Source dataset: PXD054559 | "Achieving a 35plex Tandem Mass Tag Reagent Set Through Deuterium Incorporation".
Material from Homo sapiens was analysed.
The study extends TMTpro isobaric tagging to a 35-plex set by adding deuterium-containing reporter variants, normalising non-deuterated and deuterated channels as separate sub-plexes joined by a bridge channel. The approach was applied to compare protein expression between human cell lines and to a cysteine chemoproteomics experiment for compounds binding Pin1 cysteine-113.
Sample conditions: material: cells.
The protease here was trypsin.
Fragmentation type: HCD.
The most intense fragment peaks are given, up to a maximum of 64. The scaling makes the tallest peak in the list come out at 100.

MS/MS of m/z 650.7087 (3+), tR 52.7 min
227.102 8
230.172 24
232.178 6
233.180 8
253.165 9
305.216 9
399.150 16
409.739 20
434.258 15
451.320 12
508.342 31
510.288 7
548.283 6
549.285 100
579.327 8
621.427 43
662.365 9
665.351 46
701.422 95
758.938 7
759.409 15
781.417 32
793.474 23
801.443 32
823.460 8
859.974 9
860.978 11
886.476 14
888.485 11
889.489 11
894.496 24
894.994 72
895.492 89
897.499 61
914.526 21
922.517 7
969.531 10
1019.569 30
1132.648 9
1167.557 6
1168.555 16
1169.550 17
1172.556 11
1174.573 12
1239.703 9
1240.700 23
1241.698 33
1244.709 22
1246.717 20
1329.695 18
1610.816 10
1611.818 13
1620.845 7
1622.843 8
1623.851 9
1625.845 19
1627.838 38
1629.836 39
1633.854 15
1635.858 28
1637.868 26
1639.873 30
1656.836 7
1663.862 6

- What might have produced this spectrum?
  [TMTpro]-EDLRLPEGDLGK[TMTpro] (confidence 99%)

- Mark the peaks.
  305.22 cleaved tag; 399.15 int PEGD; 409.74 b4++; 434.26 b1; 451.32 y1; 508.34 y2; 510.29 y7++; 549.29 b2; 579.33 b7++; 621.43 y3; 662.37 b3; 665.35 b9++; 701.42 y10++; 758.94 y11++; 793.47 y5; 801.44 b4-NH3; 914.53 b5-NH3; 922.52 y6; 1019.57 y7; 1132.65 y8; 1329.70 b9

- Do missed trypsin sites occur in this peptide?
  Yes, 1; the enzyme did not cut after R4.

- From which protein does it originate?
  Eukaryotic translation initiation factor 5A-1 (EIF5A, P63241), residues 110 to 121; it is shared, with other genes numbering 1.

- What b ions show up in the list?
  b1, b2, b3, b4, b7 and b9.